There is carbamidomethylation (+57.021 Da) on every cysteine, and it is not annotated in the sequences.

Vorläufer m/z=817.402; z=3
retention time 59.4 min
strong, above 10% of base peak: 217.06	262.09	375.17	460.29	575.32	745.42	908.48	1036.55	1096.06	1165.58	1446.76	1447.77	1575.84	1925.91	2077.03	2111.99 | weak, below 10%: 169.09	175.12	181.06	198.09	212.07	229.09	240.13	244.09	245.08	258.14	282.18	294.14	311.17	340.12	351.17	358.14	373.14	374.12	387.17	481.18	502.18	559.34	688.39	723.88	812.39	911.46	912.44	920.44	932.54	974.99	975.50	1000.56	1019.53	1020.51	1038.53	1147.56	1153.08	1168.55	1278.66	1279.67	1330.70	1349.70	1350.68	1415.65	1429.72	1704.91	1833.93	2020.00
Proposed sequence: M[Oxidation]NLGADEEKPALEQYGIDLTAR
Conf.: 99%
Competing matches: nothing close
PTMs: oxidation on M1
Monoisotopic mass: 2449.1795 Da
Intensity explained: 47%
Bonds covered: 13 of 21
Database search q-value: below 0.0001
Protein match: Clp ATPase C-terminal domain-containing protein (SMACR_05731, A0A8S8ZH05)
Location: 78-99
Measured neutral mass: 2449.184 Da
Stretches of unproven order: M1-N2, G4-K9, L19-A21
Peak identities: 175.12 (y1), 460.29 (y4), 575.32 (y5), 688.39 (y6), 745.42 (y7), 908.48 (y8), 1036.55 (y9), 1165.58 (y10), 1278.66 (y11), 1349.70 (y12), 1446.76 (y13), 723.88 (y13++), 1038.53 (y19++), 262.09 (b2), 375.17 (b3), 1019.53 (y9-NH3), 1147.56 (y10-H2O), 1429.72 (y13-NH3), 198.09 (b2-CH4SO), 311.17 (b3-CH4SO), 358.14 (b3-NH3), 240.13 (EK-H2O internal), 244.09 (GAD internal), 245.08 (DE internal), 258.14 (EK internal), 282.18 (PAL internal), 373.14 (GADE internal), 374.12 (DEE internal)

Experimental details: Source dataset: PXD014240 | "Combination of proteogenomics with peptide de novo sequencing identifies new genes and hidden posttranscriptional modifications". Taxonomy: Sordaria macrospora. Experimental condition: strain: R19027 (wild type); genotype: wild type; genome: PRJNA391581; material: mycelium; time: 7 days; medium: BMM liquid medium; method: trypsin digestion, pH 8. Digestion of the proteins employed trypsin.